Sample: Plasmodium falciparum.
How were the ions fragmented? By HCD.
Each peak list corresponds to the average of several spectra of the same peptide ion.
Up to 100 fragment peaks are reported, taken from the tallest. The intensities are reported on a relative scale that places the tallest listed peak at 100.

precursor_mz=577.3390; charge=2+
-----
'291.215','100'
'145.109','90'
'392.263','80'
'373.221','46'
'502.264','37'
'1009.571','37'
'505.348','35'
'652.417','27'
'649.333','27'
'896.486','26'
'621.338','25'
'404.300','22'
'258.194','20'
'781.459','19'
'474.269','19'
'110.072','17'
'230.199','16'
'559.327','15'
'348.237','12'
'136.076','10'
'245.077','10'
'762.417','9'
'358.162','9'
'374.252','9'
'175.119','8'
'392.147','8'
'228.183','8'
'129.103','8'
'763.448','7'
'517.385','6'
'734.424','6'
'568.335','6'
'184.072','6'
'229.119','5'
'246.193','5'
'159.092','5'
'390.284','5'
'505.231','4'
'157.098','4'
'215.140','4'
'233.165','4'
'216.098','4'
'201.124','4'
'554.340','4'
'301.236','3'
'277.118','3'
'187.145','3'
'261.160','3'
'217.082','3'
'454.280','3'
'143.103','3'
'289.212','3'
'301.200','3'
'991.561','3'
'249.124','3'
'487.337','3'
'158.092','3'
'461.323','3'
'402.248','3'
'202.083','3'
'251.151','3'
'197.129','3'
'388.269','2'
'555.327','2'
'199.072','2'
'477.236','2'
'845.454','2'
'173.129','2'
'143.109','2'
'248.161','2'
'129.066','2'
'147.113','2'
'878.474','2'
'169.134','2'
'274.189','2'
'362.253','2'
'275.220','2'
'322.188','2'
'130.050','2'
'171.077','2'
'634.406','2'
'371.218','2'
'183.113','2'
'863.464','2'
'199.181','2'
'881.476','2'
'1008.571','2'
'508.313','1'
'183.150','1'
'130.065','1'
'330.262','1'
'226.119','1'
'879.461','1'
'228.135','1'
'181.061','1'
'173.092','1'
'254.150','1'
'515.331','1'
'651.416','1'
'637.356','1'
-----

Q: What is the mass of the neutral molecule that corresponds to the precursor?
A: Taking the proton mass 1.00728 off the m/z and then multiplying by 2 gives 1152.663 Da.

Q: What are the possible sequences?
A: (+144.10)-LDEFLTK(+144.10) (prob. 0.99)

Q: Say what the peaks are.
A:
291.215  y1
145.109  intact tag
392.263  y2
373.221  b2
502.264  b3
505.348  y3
652.417  y4
649.333  b4
896.486  y6
621.338  a4
258.194  b1
781.459  y5
474.269  a3
230.199  a1
245.077  int(DE)
762.417  b5
374.252  y2-H2O
392.147  int(DEF)
763.448  y5-H2O
734.424  a5
568.335  precursor-H2O^2
505.231  int(DEFL)
215.140  int(LT)
233.165  int(FL-CO)
277.118  int(EF)
187.145  int(LT-CO)
261.160  int(FL)
217.082  int(DE-CO)
249.124  int(EF-CO)
487.337  y3-H2O
197.129  int(LT-H2O)
845.454  b6-H2O
878.474  y6-H2O
274.189  y1-NH3
634.406  y4-H2O
863.464  b6
879.461  y6-NH3

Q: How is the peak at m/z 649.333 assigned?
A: Peak at m/z 649.333, assigned b4: the first 4 residues (LDEF), charge 1+.

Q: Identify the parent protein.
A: Merozoite surface protein 1 (MSP1, Q8I0U8), residues 803 to 809.